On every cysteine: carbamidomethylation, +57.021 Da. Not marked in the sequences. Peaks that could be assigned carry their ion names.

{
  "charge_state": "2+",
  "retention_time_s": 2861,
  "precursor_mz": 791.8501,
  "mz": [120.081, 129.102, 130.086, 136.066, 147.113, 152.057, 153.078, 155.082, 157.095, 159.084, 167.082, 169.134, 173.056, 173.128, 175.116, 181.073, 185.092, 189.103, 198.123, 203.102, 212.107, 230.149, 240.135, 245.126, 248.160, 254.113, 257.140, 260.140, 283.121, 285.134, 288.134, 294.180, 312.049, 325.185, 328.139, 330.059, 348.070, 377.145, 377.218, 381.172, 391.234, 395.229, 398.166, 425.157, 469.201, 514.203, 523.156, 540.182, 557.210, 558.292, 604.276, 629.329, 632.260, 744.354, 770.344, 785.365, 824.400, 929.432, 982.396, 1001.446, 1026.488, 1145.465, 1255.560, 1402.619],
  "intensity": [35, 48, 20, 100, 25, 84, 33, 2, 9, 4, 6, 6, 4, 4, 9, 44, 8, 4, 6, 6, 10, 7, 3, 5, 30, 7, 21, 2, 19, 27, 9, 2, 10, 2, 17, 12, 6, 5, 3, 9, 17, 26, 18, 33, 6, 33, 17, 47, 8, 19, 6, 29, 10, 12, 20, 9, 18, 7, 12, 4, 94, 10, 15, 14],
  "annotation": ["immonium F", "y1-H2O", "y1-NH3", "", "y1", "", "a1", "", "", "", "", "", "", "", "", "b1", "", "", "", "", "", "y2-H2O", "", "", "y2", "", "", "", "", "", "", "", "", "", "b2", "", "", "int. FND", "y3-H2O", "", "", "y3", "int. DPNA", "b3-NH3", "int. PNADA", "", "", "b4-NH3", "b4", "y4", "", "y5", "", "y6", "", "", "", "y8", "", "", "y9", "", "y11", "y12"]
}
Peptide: [+43.0058]-HFNDPNADAYFTK
Match probability: 0.90
Elemental formula: C71H95N19O23
Theoretical neutral mass: 1581.6848 Da
Explained intensity: 52%
Source protein: PAN2-PAN3 deadenylation complex subunit PAN3 (PAN3, Q58A45)
Position in protein: 582-594
Taxon: Homo sapiens
Precursor neutral mass: 1581.686 Da
Order not shown by the fragments: N3-D4, N6-A7

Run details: Sample: Homo sapiens. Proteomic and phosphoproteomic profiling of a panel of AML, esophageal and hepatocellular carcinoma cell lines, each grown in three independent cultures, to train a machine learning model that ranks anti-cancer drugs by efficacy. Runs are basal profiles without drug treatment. Digestion protease: trypsin. MS/MS acquired on Q Exactive Plus.